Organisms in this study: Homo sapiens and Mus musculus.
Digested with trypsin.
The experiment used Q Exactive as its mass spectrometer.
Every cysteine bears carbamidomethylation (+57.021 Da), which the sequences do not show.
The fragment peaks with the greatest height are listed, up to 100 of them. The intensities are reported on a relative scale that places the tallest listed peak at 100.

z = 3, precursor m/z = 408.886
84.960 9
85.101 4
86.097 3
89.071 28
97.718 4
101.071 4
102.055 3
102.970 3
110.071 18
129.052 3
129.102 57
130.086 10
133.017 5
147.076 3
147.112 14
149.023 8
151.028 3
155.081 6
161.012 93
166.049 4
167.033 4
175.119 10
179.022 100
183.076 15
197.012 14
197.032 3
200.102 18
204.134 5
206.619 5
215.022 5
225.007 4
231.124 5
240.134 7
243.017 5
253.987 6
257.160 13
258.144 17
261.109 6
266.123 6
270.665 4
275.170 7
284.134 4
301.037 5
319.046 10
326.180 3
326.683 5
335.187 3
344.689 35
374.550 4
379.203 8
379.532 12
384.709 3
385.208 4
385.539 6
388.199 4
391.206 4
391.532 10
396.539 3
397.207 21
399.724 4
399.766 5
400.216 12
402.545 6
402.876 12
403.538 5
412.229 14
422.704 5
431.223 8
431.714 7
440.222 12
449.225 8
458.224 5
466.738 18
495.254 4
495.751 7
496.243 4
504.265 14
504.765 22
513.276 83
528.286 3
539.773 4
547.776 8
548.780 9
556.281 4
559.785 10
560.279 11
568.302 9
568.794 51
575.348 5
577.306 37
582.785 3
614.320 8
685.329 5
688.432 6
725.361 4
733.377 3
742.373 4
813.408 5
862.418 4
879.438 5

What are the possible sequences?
{"AQAREEKHQK": "99%"}

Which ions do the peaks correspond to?
147.112: y1, 275.170: y2, 412.229: y3, 206.619: y3^2, 270.665: y4^2, 335.187: y5^2, 513.276: y8^2, 577.306: y9^2, 385.208: y9^3, 200.102: b2, 556.281: b5, 685.329: b6, 539.773: b9^2, 129.102: y1-18, 130.086: y1-17, 257.160: y2-18, 258.144: y2-17, 326.180: y5-18^2, 504.765: y8-17^2, 568.302: y9-18^2, 568.794: y9-17^2, 183.076: b2-17, 466.738: b8-18^2, 528.286: a5, 101.071: immonium Q, 102.055: immonium E, 110.071: immonium H, 385.539: y9^3 iso1